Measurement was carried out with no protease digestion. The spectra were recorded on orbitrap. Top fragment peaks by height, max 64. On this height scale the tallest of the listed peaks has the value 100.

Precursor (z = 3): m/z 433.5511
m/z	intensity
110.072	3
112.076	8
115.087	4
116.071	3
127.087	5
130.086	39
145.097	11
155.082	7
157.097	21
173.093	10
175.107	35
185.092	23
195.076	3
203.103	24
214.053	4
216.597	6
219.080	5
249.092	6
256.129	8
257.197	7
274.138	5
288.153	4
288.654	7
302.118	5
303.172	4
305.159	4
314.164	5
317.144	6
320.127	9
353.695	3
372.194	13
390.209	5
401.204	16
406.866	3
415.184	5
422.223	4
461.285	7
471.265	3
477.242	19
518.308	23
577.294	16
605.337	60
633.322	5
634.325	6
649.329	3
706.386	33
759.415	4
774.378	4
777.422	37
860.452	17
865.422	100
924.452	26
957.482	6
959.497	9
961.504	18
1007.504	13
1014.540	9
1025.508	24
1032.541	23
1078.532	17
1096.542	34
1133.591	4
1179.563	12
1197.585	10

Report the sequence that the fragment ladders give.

Neutral precursor mass: 1297.631 Da, from m/z 433.5511 at charge 3+.

For the y series, read from the C-terminus and start from water plus a proton (19.018):
y ion 461.285: +442.267 = residues not identified by this step
y ion 518.308: +57.023 = G
y ion 605.337: +87.029 = S
y ion 706.386: +101.049 = T
y ion 777.422: +71.036 = A
y ion 924.452: +147.030 = M(+15.99)
y ion 1025.508: +101.056 = T
y ion 1096.542: +71.034 = A
y ion 1197.585: +101.043 = T
MH+ - last y ion: 101.05 = T

Reading from the N-terminal end, the b series starts at a proton (1.007):
b2 203.103: +202.096 = a gap that fits A + M, or C + V, or T + T (order open)
b3 274.138: +71.035 = A

These steps get as far as TTATM(ox)ATSG[442.267], leaving the gaps open.

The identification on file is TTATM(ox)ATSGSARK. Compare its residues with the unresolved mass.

SARK accounts for the 442.267 gap (calc. 442.265).
Its calculated mass is 1297.630 Da, and the precursor gives 1297.631.

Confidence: very strong, 99%
Matched peaks: 605.337 (y6) | 130.086 (y1-NH3) | 777.422 (y8) | 175.107 (a2) | 1096.542 (y11) | 706.386 (y7) | 924.452 (y9) | 203.103 (b2) | 1025.508 (y10) | 518.308 (y5) | 1032.541 (y11-CH4SO) | 185.092 (b2-H2O) | 961.504 (y10-CH4SO) | 1078.532 (y11-H2O) | 1007.504 (y10-H2O) | 1179.563 (y12-H2O) | 145.097 (internal-TA-CO) | 173.093 (internal-TA) | 1197.585 (y12) | 320.127 (internal-ATM(ox)) | 256.129 (b3-H2O) | 155.082 (internal-TA-H2O) | 461.285 (y4) | 249.092 (internal-TM(ox)) | 317.144 (internal-ATSG) | 219.080 (internal-M(ox)A) | 274.138 (b3) | 302.118 (internal-ATM(ox)-H2O) | 759.415 (y8-H2O) | 303.172 (y6²⁺) | 1133.591 (y12-CH4SO) | 353.695 (y7²⁺)